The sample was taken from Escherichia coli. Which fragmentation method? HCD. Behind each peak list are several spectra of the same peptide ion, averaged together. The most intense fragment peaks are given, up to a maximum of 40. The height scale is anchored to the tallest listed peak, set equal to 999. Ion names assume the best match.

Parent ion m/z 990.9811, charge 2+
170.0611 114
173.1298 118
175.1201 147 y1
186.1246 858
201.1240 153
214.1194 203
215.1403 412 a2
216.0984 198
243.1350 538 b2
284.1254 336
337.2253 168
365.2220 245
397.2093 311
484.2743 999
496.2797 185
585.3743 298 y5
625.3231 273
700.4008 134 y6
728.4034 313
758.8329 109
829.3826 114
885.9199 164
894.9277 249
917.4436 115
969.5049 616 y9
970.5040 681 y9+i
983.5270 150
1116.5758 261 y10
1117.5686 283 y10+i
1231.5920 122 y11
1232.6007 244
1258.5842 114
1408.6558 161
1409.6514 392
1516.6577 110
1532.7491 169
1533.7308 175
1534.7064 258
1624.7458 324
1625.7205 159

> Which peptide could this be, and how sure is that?
ELLSQ(+15.99)YDFPGDDTPIVR
Match confidence: 99%

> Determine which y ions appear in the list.
y1, y5, y6, y9, y10 and y11.

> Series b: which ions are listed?
b2.